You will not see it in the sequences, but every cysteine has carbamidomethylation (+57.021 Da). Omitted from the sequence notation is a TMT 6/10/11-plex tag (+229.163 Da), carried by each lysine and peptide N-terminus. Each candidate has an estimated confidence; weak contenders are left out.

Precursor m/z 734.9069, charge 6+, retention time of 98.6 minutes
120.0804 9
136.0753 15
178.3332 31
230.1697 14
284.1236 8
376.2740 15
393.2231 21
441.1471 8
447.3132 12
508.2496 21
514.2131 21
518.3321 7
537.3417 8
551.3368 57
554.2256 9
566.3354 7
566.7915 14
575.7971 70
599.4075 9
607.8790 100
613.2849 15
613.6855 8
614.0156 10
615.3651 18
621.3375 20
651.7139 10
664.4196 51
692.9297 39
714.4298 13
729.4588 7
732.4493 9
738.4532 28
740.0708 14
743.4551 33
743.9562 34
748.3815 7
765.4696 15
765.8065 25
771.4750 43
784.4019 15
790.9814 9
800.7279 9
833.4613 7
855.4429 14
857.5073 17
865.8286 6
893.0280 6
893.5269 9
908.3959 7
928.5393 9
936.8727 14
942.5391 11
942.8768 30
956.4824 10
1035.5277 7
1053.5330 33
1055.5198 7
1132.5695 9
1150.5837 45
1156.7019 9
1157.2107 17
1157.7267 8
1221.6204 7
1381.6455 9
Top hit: KQSLGELIGTLN[Deamidated]AAKVPADTEVVCAPPTAYIDFAR
Assignment confidence: 0.95
Mass error: -0.9 ppm; Backbone bonds with an ion: 21 of 34; Protein match: Triosephosphate isomerase (TPI1, P60174); Protein positions: 19-53; Taxon: Homo sapiens; Measured neutral mass: 4403.398 Da; Order not fixed by the main ion series: K1-E6, L11-N12, P17-E21, F33-R35
Identified fragments: b7++ (607.88); y10++ (575.80); b6++ (551.34); b8++ (664.42); y10+ (1150.58); b16+++ (771.48); b9++ (692.93); b10++ M+1 (743.96); b10++ (743.46); y9+ (1053.53); b21+++ M+1 (942.88); b15+++ (738.45); y3+ (393.22); internal-PADTE (514.21); y4+ (508.25); y5+ (621.34); internal-N[Deamidated]AAK (615.37); b12++ (857.51); b16++ M+1 (1157.21); immonium Y (136.08); internal-PADTEV (613.28); y6+ (784.40); y7+ (855.44); y10-H2O++ (566.79); cleaved tag (230.17); b21+++ (942.54); y8+ (956.48); internal-AAKV (599.41); b16++ (1156.70); b11-H2O++ (790.98); y10-H2O+ (1132.57); immonium F (120.08); y12+ (1381.65); b13++ M+1 (893.53); b14++ (928.54); internal-PAD (284.12); y9-H2O+ (1035.53); y11+ (1221.62); b13++ (893.03)

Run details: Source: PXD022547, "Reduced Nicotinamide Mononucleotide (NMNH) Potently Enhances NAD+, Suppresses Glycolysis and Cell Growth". This one is from Homo sapiens. Sample conditions: material: cultured cells. Digestion was done with trypsin. Fragment spectra were generated by HCD and measured on Orbitrap Fusion Lumos.